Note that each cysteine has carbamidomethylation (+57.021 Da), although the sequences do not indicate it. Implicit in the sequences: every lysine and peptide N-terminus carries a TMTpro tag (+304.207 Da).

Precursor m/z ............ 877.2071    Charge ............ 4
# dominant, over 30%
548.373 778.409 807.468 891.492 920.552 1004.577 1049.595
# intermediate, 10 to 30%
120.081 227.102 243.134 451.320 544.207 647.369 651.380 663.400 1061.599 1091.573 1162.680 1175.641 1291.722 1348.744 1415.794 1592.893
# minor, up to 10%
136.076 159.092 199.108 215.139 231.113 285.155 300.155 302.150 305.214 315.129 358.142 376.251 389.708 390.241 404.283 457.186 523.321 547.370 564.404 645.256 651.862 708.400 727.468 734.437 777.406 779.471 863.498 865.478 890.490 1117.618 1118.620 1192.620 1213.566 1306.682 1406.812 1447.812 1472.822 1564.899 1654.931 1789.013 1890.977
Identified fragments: 451.320 = y1; 548.373 = y2; 663.400 = y3; 734.437 = y4; 865.478 = y5; 1091.573 = y7; 1192.620 = y8; 376.251 = b1; 523.321 = b2; 651.380 = b3; 708.400 = b4; 807.468 = b5; 920.552 = b6; 1049.595 = b7; 1162.680 = b8; 1291.722 = b9; 1348.744 = b10; 1447.812 = b11; 1890.977 = b15; 779.471 = a5; 199.108 = int(TP); 215.139 = int(LE-CO); 227.102 = int(PE); 243.134 = int(LE); 285.155 = int(QGV); 300.155 = int(LEG); 315.129 = int(EGQ); 358.142 = int(PEM); 544.207 = int(PEMAD); 120.081 = imm. F; 136.076 = imm. Y; 305.214 = intact tag
Assignment: AFQGVLELEGVEGQELFYTPEMADPK, probability 0.99
Elemental formula: C147[13C]14H247N31[15N]4O49S | Share of listed intensity explained: 58% | Bond coverage: 19 of 25 | Order not fixed by the main ion series: E12-E15, L16-Y18, P20-E21

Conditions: Sample from Rattus norvegicus. Sample details: material: hippocampus; time: aged (70 weeks old at start); tmt mix: ethanol gavage and water gavage rats; fraction: 22. The digestion used trypsin. Data acquired on Q Exactive HF.